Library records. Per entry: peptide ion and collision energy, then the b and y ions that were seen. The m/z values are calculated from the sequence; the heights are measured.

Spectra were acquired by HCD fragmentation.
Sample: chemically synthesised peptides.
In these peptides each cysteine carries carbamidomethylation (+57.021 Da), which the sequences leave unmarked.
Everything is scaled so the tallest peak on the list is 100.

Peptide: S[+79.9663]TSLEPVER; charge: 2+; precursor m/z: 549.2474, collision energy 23
175.119	7	y_1
269.053	31	b_2
304.162	5	y_2
356.085	19	b_3
415.224	5	y_7++
469.169	12	b_4
598.212	20	b_5
629.325	100	y_5
742.409	48	y_6
829.441	45	y_7

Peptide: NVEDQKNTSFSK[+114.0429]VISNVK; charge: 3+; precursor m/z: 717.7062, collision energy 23
147.113	46	y_1
246.181	18	y_2
360.224	20	y_3
447.256	100	y_4
494.793	45	y_8++
560.340	93	y_5
568.327	78	y_9++
611.843	35	y_10++
659.409	90	y_6
662.367	20	y_11++
714.342	45	b_6
719.388	64	y_12++
746.855	70	b_12++
796.389	82	b_13++
852.931	53	b_14++
896.447	37	b_15++
904.979	69	y_15++
929.432	28	b_8
969.500	22	y_16++
988.579	48	y_8
1003.003	29	b_17++
1016.464	25	b_9
1135.647	41	y_9
1163.533	25	b_10

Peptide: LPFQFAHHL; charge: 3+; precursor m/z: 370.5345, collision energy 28
132.102	30	y_1
203.614	4	y_3++
211.144	10	b_2
239.132	6	y_4++
269.161	100	y_2
358.213	4	b_3
376.696	6	y_6++
406.220	57	y_3
450.230	29	y_7++
477.257	35	y_4
486.271	12	b_4
489.751	5	b_8++
498.756	59	y_8++
624.325	83	y_5
752.384	48	y_6
841.436	4	b_7
899.452	61	y_7

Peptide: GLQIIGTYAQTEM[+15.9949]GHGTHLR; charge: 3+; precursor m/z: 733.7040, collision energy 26
171.113	8	b_2
175.119	4	y_1
299.171	42	b_3
412.255	28	b_4
425.262	1	y_3
525.340	12	b_5
577.772	8	y_10++
583.331	4	y_5
641.802	3	y_11++
677.320	14	y_12++
758.852	12	y_13++
809.376	19	y_14++
837.886	100	y_15++
894.428	64	y_16++
950.970	32	y_17++
1015.000	3	y_18++
1154.537	4	y_10

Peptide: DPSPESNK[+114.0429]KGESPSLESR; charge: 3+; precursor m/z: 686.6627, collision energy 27
213.087	13	b_2
262.151	5	y_2
300.119	19	b_3
344.685	4	y_6++
388.201	1	y_7++
391.194	1	y_3
526.214	1	b_5
545.280	2	y_10++
549.265	2	b_9++
591.310	2	y_5
642.297	5	b_11++
666.349	3	y_11++
685.813	3	b_12++
688.362	14	y_6
723.371	2	y_12++
766.887	13	y_13++
775.394	9	y_7
831.408	8	y_14++
879.934	100	y_15++
898.919	2	b_16++
904.437	2	y_8
923.451	32	y_16++
961.458	13	y_9
969.427	2	b_8
971.977	1	y_17++
1089.553	2	y_10

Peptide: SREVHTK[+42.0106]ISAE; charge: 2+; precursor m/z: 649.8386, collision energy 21
148.060	3	y_1
219.098	4	y_2
306.130	16	y_3
419.214	14	y_4
440.735	25	b_7++
472.251	5	b_4
497.277	100	b_8++
540.793	52	b_9++
576.312	71	b_10++
589.319	9	y_5
609.310	23	b_5
690.367	9	y_6
710.358	5	b_6
827.426	9	y_7
880.464	15	b_7
993.548	16	b_8

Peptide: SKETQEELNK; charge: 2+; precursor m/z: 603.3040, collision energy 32
147.113	25	y_1
216.134	50	b_2
261.156	32	y_2
345.177	25	b_3
374.240	19	y_3
503.282	15	y_4
559.788	18	y_9++
574.283	4	b_5
632.325	16	y_5
703.326	4	b_6
760.384	14	y_6
832.368	11	b_7
861.431	52	y_7
945.452	12	b_8
990.474	100	y_8
1059.495	12	b_9

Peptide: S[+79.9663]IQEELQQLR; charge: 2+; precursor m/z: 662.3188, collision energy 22
175.119	37	y_1
281.090	7	b_2
288.203	32	y_2
409.148	20	b_3
416.262	44	y_3
522.278	100	y_8++
538.191	12	b_4
544.320	64	y_4
578.820	5	y_9++
657.404	59	y_5
667.233	14	b_5
780.318	8	b_6
786.447	50	y_6
908.376	4	b_7
915.489	84	y_7
1036.435	5	b_8
1043.548	23	y_8
1149.519	6	b_9